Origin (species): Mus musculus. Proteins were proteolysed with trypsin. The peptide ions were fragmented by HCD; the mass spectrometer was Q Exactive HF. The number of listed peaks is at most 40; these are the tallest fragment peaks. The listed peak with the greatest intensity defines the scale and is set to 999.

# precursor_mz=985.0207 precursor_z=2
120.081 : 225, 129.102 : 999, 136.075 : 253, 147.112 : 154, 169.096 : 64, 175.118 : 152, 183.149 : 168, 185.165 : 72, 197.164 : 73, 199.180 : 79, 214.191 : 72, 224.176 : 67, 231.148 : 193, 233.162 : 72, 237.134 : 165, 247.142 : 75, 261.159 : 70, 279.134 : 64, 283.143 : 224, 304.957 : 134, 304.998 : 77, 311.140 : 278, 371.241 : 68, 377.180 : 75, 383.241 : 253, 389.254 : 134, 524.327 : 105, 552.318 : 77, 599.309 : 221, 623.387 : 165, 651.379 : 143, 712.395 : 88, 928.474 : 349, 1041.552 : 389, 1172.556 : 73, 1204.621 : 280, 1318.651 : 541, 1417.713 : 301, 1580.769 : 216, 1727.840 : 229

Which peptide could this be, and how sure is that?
{"KIFYVNYLSELSEHVK": "99%"}

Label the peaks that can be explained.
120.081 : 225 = F immonium, 129.102 : 999 = y1-H2O, 136.075 : 253 = Y immonium, 147.112 : 154 = y1, 169.096 : 64 = ?, 175.118 : 152 = ?, 183.149 : 168 = ?, 185.165 : 72 = ?, 197.164 : 73 = ?, 199.180 : 79 = ?, 214.191 : 72 = a2, 224.176 : 67 = b2-H2O, 231.148 : 193 = ?, 233.162 : 72 = IF-CO internal, 237.134 : 165 = HV internal, 247.142 : 75 = ?, 261.159 : 70 = IF internal, 279.134 : 64 = ?, 283.143 : 224 = FY-CO internal, 304.957 : 134 = ?, 304.998 : 77 = ?, 311.140 : 278 = FY internal, 371.241 : 68 = b3-H2O, 377.180 : 75 = YVN internal, 383.241 : 253 = y3, 389.254 : 134 = b3, 524.327 : 105 = ?, 552.318 : 77 = b4, 599.309 : 221 = y5, 623.387 : 165 = a5, 651.379 : 143 = b5, 712.395 : 88 = y6, 928.474 : 349 = y8, 1041.552 : 389 = y9, 1172.556 : 73 = ?, 1204.621 : 280 = y10, 1318.651 : 541 = y11, 1417.713 : 301 = y12, 1580.769 : 216 = y13, 1727.840 : 229 = y14

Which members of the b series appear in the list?
b3, b4 and b5.

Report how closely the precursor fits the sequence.
The m/z should be 985.0251 in theory, so the error is -4.5 ppm.

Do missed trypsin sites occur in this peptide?
The count is 1, after K1.

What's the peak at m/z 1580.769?
That's y13 at m/z 1580.769, in other words the last 13 residues (YVNYLSELSEHVK), charge 1+.